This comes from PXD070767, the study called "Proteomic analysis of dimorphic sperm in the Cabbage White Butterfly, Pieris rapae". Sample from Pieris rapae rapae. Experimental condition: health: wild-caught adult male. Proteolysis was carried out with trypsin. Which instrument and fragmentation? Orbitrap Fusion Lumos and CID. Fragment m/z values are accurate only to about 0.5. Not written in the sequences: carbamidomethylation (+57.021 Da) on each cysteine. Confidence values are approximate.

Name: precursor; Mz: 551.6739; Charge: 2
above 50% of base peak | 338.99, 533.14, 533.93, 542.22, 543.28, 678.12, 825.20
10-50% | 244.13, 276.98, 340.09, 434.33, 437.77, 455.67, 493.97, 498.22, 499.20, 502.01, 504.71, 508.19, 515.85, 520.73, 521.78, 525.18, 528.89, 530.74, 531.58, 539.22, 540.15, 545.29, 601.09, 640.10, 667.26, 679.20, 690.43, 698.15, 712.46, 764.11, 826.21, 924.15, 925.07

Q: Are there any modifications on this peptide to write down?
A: Modifications to report: none.

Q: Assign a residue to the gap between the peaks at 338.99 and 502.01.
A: Observed 163.02, residue mass 163.06, matched to tyrosine (Y).

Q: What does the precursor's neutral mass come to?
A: Mass (neutral) 1101.333 Da, computed as (m/z − 1.00728) × 2.

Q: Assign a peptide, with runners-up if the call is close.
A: NCYYYCC
Assignment confidence: highly likely
Other possibilities: nothing close

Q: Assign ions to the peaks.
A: 338.99 is y2, 542.22 is parent-H2O(2+), 764.11 is b5, 924.15 is b6, 502.01 is y3, 601.09 is b4

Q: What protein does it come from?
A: Uncharacterized protein (PMACD_LOCUS3085, A0A821P116, Pieris macdunnoughi), residues 397 to 403; the same sequence is also encoded elsewhere (other genes: 1).

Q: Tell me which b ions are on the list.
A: b4, b5 and b6.

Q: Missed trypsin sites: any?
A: No missed cleavages.

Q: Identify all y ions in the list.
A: y2 and y3.